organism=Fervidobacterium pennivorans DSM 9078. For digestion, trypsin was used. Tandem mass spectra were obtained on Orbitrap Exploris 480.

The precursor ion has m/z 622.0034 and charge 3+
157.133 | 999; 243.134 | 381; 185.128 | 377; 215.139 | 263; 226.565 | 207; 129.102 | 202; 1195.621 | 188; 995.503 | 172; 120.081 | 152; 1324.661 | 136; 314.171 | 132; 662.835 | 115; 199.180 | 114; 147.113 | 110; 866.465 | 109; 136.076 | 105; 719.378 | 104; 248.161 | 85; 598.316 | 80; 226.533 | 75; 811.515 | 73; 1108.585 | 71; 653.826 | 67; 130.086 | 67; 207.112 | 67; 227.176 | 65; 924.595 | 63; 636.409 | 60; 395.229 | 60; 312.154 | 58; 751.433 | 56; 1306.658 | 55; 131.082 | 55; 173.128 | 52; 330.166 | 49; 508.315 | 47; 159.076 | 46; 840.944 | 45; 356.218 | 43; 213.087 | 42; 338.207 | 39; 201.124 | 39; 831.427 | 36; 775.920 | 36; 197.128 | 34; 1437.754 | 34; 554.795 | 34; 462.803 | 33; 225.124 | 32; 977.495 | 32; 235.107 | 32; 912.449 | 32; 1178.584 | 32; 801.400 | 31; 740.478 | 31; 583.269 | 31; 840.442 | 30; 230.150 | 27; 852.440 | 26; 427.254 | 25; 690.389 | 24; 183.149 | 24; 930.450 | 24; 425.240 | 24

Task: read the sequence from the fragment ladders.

The precursor's neutral mass is 1862.988 Da, given m/z 622.0034 and charge 3+.

Reading the y ions from the C-terminus, with water plus a proton (19.018) as the start:
y1 147.113: +128.095 = K
y2 248.161: +101.048 = T
y3 395.229: +147.068 = F
y4 508.315: +113.086 = L/I
y5 636.409: +128.094 = K
y6 751.433: +115.024 = D
y7 866.465: +115.032 = D
y8 995.503: +129.038 = E
y9 1108.585: +113.082 = L/I
y10 1195.621: +87.036 = S
y11 1324.661: +129.040 = E
y12 1437.754: +113.093 = L/I
Mass difference, last y ion to MH+: 426.24 = residues not identified by this step

b series, read from the N-terminus, starting from a proton (1.007):
b2 185.128: +184.121 = possibly A + L/I
b3 314.171: +129.043 = E
b4 427.254: +113.083 = L/I

Combined: [184.121 Da]ELLESLEDDKLFTK. These steps give only the mass of each gap. Any L could be I.

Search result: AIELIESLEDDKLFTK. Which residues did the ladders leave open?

The gap of 184.121 is AI, calculated 184.121.
The peptide's calculated mass is 1862.988 Da.

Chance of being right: 0.99
Marked peaks:
y1 147.113
y2 248.161
y3 395.229
y4 508.315
y5 636.409
y6 751.433
y7 866.465
y8 995.503
y9 1108.585
y9^2 554.795
y10 1195.621
y10^2 598.316
y11 1324.661
y11^2 662.835
y12 1437.754
y12^2 719.378
y13^2 775.920
y14^2 840.442
b2 185.128
b3 314.171
b4 427.254
y1-18 129.102
y1-17 130.086
y2-18 230.150
y8-18 977.495
y10-17 1178.584
y11-18 1306.658
y11-18^2 653.826
y14-18^2 831.427
a2 157.133
int. SL-28 173.128
int. LI-28 199.180
int. SL 201.124
int. IE-28 215.139
int. IE-18 225.124
int. LI 227.176
int. IE 243.134
int. IES-18 312.154
int. IES 330.166
int. IEL-18 338.207
int. IEL 356.218
immonium F 120.081
y14^2 13C 840.944